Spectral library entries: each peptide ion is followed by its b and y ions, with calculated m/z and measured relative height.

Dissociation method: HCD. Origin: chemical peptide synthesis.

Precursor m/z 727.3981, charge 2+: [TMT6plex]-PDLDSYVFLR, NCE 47
175.119	100	y_1
288.203	13	y_2
435.271	13	y_3
442.250	72	b_2
534.340	8	y_4
555.334	13	b_3
670.361	62	b_4
697.403	6	y_5
757.393	53	b_5
784.435	55	y_6
899.462	4	y_7
920.456	24	b_6
1012.546	13	y_8
1019.525	7	b_7
1127.573	2	y_9

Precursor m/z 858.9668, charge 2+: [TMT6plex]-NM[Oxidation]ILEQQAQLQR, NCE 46
175.119	68	y_1
303.178	15	y_2
344.213	100	b_1
416.262	12	y_3
491.249	22	b_2
544.320	9	y_4
604.333	15	b_3
615.357	12	y_5
717.417	9	b_4
743.416	8	y_6
846.459	6	b_5
871.474	21	y_7
974.518	2	b_6
1000.517	9	y_8
1113.601	10	y_9
1226.685	6	y_10

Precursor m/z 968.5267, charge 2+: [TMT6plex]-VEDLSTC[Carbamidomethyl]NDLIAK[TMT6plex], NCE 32
329.239	30	b_1
376.276	54	y_1
447.313	69	y_2
458.281	27	b_2
560.397	25	y_3
573.308	100	b_3
673.481	52	y_4
686.392	29	b_4
773.424	25	b_5
788.508	9	y_5
874.472	12	b_6
902.551	11	y_6
1034.503	6	b_7
1062.582	12	y_7
1148.546	6	b_8
1163.629	14	y_8
1250.661	22	y_9
1263.572	51	b_9
1363.745	29	y_10
1376.656	24	b_10
1478.772	11	y_11
1489.741	22	b_11
1560.778	12	b_12
1607.815	14	y_12

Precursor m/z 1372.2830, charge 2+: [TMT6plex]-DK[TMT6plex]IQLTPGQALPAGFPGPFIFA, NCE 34
237.123	3	y_2
345.197	25	b_1
350.207	4	y_3
594.329	14	y_5
651.350	3	y_6
702.455	11	b_2
748.403	100	y_7
812.495	52	b_11(2+)
815.539	15	b_3
861.022	1	b_12(2+)
895.471	8	y_8
896.540	6	b_13(2+)
925.051	8	b_14(2+)
943.598	19	b_4
998.585	7	b_15(2+)
1056.682	24	b_5
1075.622	1	b_17(2+)
1120.583	11	y_11
1157.729	47	b_6
1197.683	1	b_19(2+)
1311.804	3	b_8
1439.862	10	b_9
1510.899	16	b_10
1623.983	27	b_11
1792.073	2	b_13
1849.095	3	b_14
1996.163	3	b_15

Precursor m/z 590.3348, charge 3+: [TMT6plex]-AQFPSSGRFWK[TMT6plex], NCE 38
301.207	51	b_1
355.215	4	y_3(2+)
376.276	88	y_1
429.266	77	b_2
433.266	5	y_4(2+)
461.777	8	y_5(2+)
505.293	4	y_6(2+)
530.790	38	b_8(2+)
562.355	68	y_2
576.334	100	b_3
597.335	47	y_8(2+)
604.325	5	b_9(2+)
670.869	19	y_9(2+)
673.387	3	b_4
697.364	5	b_10(2+)
709.423	57	y_3
734.899	38	y_10(2+)
760.419	12	b_5
904.473	5	b_7
1193.663	20	y_8
1340.731	4	y_9